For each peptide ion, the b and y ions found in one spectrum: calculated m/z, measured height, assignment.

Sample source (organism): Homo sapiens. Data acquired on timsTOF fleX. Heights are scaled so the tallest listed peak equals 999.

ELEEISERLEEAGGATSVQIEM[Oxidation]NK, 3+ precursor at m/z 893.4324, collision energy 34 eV
372.1765 : 411 = b3, 408.1911 : 218 = y3, 482.7420 : 672 = y8++, 501.2191 : 311 = b4, 533.2659 : 588 = y9++, 537.2337 : 529 = y4,
597.2952 : 571 = y11++, 614.3032 : 646 = b5, 614.8064 : 470 = b10++, 625.8059 : 462 = y12++, 650.3178 : 957 = y5, 679.3277 : 109 = b11++,
714.8463 : 378 = b12++, 725.8458 : 806 = y14++, 743.3570 : 512 = b13++, 771.8677 : 831 = b14++, 778.3763 : 495 = y6, 807.3863 : 688 = b15++,
830.3778 : 411 = b7, 857.9102 : 176 = b16++, 877.4448 : 537 = y7, 901.4261 : 697 = b17++, 924.9597 : 999 = y17++, 964.4768 : 831 = y8,
986.4789 : 579 = b8, 1014.9896 : 638 = b19++, 1032.9969 : 655 = y19++, 1065.5245 : 445 = y9, 1071.5317 : 798 = b20++, 1099.5630 : 344 = b9,
1136.5616 : 269 = y10, 1154.0603 : 991 = y21++, 1193.5830 : 84 = y11, 1218.5815 : 420 = y22++, 1250.6045 : 277 = y12, 1428.6853 : 168 = b12,
1542.7281 : 739 = b14

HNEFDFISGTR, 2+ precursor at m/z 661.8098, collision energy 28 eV
252.1091 : 999 = b2, 333.1881 : 258 = y3, 381.1517 : 337 = b3, 420.2201 : 315 = y4, 528.2201 : 610 = b4, 643.2471 : 505 = b5,
680.3726 : 473 = y6, 790.3155 : 184 = b6, 795.3995 : 279 = y7, 903.3995 : 242 = b7, 942.4680 : 562 = y8, 990.4316 : 310 = b8,
1071.5105 : 447 = y9, 1185.5535 : 452 = y10

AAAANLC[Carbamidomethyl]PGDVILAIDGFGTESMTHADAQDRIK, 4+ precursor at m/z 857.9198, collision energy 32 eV
285.1557 : 461 = b4, 512.2827 : 377 = b6, 577.7993 : 722 = y10++, 672.3134 : 607 = b7, 769.3661 : 330 = b8, 801.8807 : 522 = y14++,
826.3876 : 346 = b9, 830.3914 : 730 = y15++, 903.9256 : 438 = y16++, 916.4847 : 415 = y8, 932.4363 : 384 = y17++, 941.4146 : 638 = b10,
989.9498 : 323 = y18++, 1040.4829 : 438 = b11, 1046.4918 : 207 = y19++, 1053.5436 : 346 = y9, 1072.5200 : 592 = y30+++, 1082.0104 : 999 = y20++,
1138.5524 : 323 = y21++, 1153.5670 : 645 = b12, 1285.6317 : 392 = y11, 1379.1792 : 484 = y26++

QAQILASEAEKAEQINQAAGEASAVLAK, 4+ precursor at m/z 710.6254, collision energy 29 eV
331.2340 : 324 = y3, 394.7292 : 404 = y8++, 423.2400 : 404 = y9++, 430.3024 : 292 = y4, 494.2771 : 308 = y11++, 554.3297 : 165 = b5,
558.3064 : 298 = y12++, 588.3715 : 457 = y6, 615.3279 : 58 = y13++, 620.8303 : 250 = b12++, 625.3668 : 303 = b6, 659.4086 : 484 = y7,
685.3515 : 372 = b13++, 712.3988 : 266 = b7, 749.3808 : 595 = b14++, 788.4512 : 999 = y8, 805.9229 : 521 = b15++, 845.4727 : 685 = y9,
862.9443 : 298 = b16++, 916.5098 : 197 = y10, 926.9736 : 282 = b17++, 962.4922 : 367 = b18++, 987.5469 : 244 = y11, 1041.5211 : 250 = b10,
1115.6055 : 149 = y12, 1369.6958 : 250 = b13

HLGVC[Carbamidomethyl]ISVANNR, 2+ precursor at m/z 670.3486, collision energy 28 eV
407.2401 : 861 = b4, 474.2419 : 202 = y4, 573.3104 : 383 = y5, 660.3423 : 436 = y6, 680.3549 : 510 = b6, 773.4265 : 861 = y7,
933.4571 : 404 = y8, 1032.5255 : 468 = y9, 1051.5353 : 298 = b10, 1089.5470 : 999 = y10, 1202.6310 : 276 = y11

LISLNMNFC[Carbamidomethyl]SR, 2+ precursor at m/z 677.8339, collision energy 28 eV
314.2074 : 539 = b3, 422.1816 : 528 = y3, 427.2915 : 643 = b4, 541.3344 : 574 = b5, 569.2501 : 999 = y4, 683.2930 : 459 = y5,
786.4178 : 482 = b7, 814.3334 : 609 = y6, 928.3764 : 126 = y7, 1041.4604 : 103 = y8, 1128.4924 : 562 = y9

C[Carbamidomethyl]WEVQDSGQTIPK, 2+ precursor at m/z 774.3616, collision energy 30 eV
244.1656 : 999 = y2, 347.1172 : 550 = b2, 575.2283 : 536 = b4, 643.3774 : 869 = y6, 730.4094 : 956 = y7, 818.3138 : 565 = b6,
845.4363 : 811 = y8, 973.4949 : 680 = y9, 1072.5634 : 261 = y10

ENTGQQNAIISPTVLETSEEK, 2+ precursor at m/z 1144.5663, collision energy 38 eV
722.3203 : 680 = y6, 772.3220 : 999 = b7, 835.4044 : 902 = y7, 843.3591 : 666 = b8, 956.4432 : 749 = b9, 1069.5272 : 458 = b10,
1132.5732 : 250 = y10, 1219.6052 : 708 = y11, 1332.6893 : 805 = y12

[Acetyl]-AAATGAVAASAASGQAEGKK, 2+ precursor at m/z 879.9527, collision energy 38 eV
256.1292 : 569 = b3, 414.1983 : 392 = b5, 461.2718 : 338 = y4, 485.2354 : 999 = b6, 532.3090 : 500 = y5, 584.3038 : 446 = b7,
655.3409 : 469 = b8, 660.3675 : 146 = y6, 726.3781 : 446 = b9, 804.4210 : 346 = y8, 875.4581 : 538 = y9, 946.4952 : 307 = y10,
955.4843 : 315 = b12, 1033.5272 : 238 = y11, 1104.5643 : 400 = y12, 1175.6014 : 138 = y13, 1274.6699 : 738 = y14, 1402.7285 : 269 = y16

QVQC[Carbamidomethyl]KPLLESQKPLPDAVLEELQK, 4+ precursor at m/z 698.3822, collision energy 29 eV
517.2980 : 169 = y4, 571.3086 : 999 = y10++, 646.3406 : 869 = y5, 759.4247 : 908 = y6, 858.4931 : 272 = y7, 969.0331 : 519 = y17++,
1016.5484 : 571 = b18++, 1044.5571 : 804 = y9